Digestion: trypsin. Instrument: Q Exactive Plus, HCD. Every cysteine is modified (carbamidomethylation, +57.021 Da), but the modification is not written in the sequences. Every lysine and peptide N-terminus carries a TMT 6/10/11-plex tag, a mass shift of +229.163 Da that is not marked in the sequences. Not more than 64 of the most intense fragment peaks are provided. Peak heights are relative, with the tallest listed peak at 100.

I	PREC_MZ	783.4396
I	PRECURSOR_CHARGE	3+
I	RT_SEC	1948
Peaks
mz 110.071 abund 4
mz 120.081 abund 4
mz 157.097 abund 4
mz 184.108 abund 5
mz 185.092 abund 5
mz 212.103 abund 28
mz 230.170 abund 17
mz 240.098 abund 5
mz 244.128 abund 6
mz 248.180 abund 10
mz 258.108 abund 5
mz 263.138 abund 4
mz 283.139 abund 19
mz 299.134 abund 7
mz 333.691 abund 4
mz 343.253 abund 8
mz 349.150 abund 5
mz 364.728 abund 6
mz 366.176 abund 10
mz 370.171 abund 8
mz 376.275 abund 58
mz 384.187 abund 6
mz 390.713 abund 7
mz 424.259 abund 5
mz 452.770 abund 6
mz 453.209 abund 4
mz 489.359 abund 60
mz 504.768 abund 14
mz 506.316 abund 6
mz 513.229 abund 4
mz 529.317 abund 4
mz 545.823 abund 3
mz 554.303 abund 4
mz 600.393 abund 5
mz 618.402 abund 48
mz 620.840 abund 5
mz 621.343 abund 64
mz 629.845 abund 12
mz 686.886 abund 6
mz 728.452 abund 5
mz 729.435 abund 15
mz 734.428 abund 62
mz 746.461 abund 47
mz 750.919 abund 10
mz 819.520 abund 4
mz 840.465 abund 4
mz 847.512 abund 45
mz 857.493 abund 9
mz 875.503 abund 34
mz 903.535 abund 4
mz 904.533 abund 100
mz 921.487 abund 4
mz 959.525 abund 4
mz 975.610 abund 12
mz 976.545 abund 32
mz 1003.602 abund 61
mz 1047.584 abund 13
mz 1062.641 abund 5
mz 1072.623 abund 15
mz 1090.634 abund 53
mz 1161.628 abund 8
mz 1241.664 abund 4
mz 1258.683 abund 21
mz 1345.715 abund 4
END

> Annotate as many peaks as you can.
m/z 376.275: y1 +K
m/z 489.359: y2 +L
m/z 618.402: y3 +E
m/z 746.461: y4 +Q
m/z 875.503: y5 +E
m/z 976.545: y6 +T
m/z 1047.584: y7 +A
m/z 1161.628: y8 +N
m/z 1258.683: y9 +P
m/z 629.845: y9++
m/z 1345.715: y10 +S
m/z 343.253: b1 +L
m/z 506.316: b2 +Y
m/z 621.343: b3 +D
m/z 734.428: b4 +I
m/z 847.512: b5 +L
m/z 904.533: b6 +G
m/z 1003.602: b7 +V
m/z 1090.634: b8 +S
m/z 600.393: y3-H2O
m/z 728.452: y4-H2O
m/z 729.435: y4-NH3
m/z 364.728: y4-H2O++
m/z 857.493: y5-H2O
m/z 959.525: y6-NH3
m/z 1241.664: y9-NH3
m/z 620.840: y9-H2O++
m/z 1072.623: b8-H2O
m/z 819.520: a5
m/z 975.610: a7
m/z 1062.641: a8
m/z 157.097: int(GV)
m/z 184.108: int(PN-CO)
m/z 185.092: int(SP)
m/z 212.103: int(PN)
m/z 240.098: int(EQ-H2O)
m/z 244.128: int(GVS)
m/z 258.108: int(EQ)
m/z 283.139: int(PNA)
m/z 299.134: int(SPN)
m/z 370.171: int(SPNA)
m/z 384.187: int(PNAT)
m/z 513.229: int(PNATE)
m/z 230.170: whole tag

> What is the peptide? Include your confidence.
LYDILGVSPNATEQELK (firm, 99%)